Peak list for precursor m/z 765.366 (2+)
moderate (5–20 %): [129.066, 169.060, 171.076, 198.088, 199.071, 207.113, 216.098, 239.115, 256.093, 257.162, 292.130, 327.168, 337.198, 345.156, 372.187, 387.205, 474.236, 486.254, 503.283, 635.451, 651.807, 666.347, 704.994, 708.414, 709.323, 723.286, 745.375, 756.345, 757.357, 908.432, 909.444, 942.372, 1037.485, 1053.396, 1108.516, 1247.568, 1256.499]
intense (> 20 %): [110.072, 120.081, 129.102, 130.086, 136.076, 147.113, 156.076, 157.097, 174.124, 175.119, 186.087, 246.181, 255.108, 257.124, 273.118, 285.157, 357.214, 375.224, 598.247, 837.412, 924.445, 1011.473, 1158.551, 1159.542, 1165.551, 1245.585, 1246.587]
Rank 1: VGQSFSSGNYQEVK [high]
PTMs: none; Chemical formula: C66H100N18O24; Monoisotopic mass: 1528.7158 Da; Share of listed intensity explained: 55%; Cleavages seen: 11 of 13
Annotation: {"120.081": "immonium F", "129.102": "a(2)", "130.086": "y(1)-NH3", "136.076": "immonium Y", "147.113": "y(1)", "157.097": "b(2)", "186.087": "GQ internal", "198.088": "QS-H2O internal", "216.098": "QS internal", "246.181": "y(2)", "255.108": "GQS-H2O internal", "257.162": "a(3)", "273.118": "GQS internal", "285.157": "b(3)", "292.130": "YQ internal", "357.214": "y(3)-H2O", "372.187": "b(4)", "375.224": "y(3)", "486.254": "y(4)-NH3", "503.283": "y(4)", "666.347": "y(5)", "837.412": "y(7)", "924.445": "y(8)", "1011.473": "y(9)", "1158.551": "y(10)", "1245.585": "y(11)", "1246.587": "y(11) isotope"}

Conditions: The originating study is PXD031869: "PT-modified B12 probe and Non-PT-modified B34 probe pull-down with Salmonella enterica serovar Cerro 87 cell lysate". Sample source (organism): Salmonella enterica subsp. enterica serovar Cerro. Sample details: strain: Cerro 87; material: cell lysate pull-down; medium: LB; treatment: PT-modified DNA probe B12 pull-down. The digest was prepared with trypsin. The spectra were recorded on Q Exactive.